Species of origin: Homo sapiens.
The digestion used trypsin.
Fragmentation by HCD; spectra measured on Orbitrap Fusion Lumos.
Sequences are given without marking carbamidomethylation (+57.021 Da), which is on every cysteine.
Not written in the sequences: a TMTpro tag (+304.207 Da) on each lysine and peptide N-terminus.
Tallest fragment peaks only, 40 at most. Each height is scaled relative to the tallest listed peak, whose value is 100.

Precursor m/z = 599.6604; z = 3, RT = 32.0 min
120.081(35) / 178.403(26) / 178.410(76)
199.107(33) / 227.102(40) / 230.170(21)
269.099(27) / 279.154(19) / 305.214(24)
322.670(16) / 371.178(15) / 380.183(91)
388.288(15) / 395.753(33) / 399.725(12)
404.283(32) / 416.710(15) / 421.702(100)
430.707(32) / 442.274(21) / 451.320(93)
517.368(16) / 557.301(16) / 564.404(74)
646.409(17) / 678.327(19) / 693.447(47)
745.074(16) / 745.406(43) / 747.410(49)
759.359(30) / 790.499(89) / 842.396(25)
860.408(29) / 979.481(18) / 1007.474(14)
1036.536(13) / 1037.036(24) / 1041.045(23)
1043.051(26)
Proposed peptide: HDSDTFPELK
Assignment confidence: confident
Chemical formula: C68[13C]14H127N15[15N]4O25 | Calculated mass: 1795.9602 Da | Precursor mass error: -0.4 ppm | Matched intensity: 66% | Backbone bonds with an ion: 9 of 9 | Source protein: Breast cancer type 1 susceptibility protein (BRCA1, P38398) | Taxon: Homo sapiens | Residues whose order the peaks leave open: none
Fragment assignments:
F immonium 120.081
internal PE-CO 199.107
internal PE 227.102
b2^2 279.154
cleaved tag 305.214
b3^2 322.670
b4-H2O^2 371.178
b4^2 380.183
y4^2 395.753
b5-H2O^2 421.702
b5^2 430.707
b1 442.274
y1 451.320
b2 557.301
y2 564.404
y3 693.447
b4 759.359
y4 790.499
b5-H2O 842.396
b5 860.408
a6 979.481
b6 1007.474